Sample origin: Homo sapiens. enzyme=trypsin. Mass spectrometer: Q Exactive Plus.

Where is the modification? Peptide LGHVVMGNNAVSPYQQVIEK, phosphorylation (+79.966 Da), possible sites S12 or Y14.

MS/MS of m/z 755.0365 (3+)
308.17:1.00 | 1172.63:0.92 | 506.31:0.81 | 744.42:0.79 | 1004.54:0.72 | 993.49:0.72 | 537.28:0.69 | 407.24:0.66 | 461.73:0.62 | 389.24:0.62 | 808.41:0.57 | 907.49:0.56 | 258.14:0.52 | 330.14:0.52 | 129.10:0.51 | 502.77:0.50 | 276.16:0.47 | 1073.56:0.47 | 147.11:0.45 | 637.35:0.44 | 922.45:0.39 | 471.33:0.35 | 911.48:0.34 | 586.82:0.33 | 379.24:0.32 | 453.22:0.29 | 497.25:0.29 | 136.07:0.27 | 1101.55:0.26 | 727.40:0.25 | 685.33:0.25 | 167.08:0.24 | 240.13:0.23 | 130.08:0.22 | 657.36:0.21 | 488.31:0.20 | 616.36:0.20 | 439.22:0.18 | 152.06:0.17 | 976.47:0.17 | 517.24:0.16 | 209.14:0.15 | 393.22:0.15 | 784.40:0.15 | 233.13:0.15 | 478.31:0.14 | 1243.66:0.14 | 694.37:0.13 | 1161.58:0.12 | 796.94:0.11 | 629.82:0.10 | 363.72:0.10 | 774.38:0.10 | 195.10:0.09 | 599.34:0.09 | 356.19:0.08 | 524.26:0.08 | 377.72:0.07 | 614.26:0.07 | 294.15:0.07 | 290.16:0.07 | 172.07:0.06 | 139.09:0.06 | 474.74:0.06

Assigned site S12: LGHVVMGNNAVS(+79.97)PYQQVIEK. Ion evidence (y8(2+) at 502.77, y7 at 907.49 and y8 at 1004.54) fits S12, not Y14.

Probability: 0.99
Peak identities: b3 = 308.17, y10-H3PO4 = 1172.63, b5 = 506.31, y6 = 744.42, y8 = 1004.54, b10 = 993.49, y9-H3PO4(2+) = 537.28, b4 = 407.24, b9(2+) = 461.73, y3 = 389.24, b8 = 808.41, y7 = 907.49, y2-H2O = 258.14, y1-H2O = 129.10, y8(2+) = 502.77, y2 = 276.16, y9-H3PO4 = 1073.56, y1 = 147.11, b6 = 637.35, b9 = 922.45, y10-H3PO4(2+) = 586.82, a4 = 379.24, b9-NH3(2+) = 453.22, b10(2+) = 497.25, y6-NH3 = 727.40, y1-NH3 = 130.08, y4 = 488.31, y5 = 616.36, b10-NH3 = 976.47, int PYQQ = 517.24, int GHVV = 393.22, a5 = 478.31, y11-H3PO4 = 1243.66, b7 = 694.37, b12-H3PO4 = 1161.58, b13-H3PO4(2+) = 629.82, y5-NH3 = 599.34, int QQV = 356.19, int GHV = 294.15, b3-H2O = 290.16, int GN = 172.07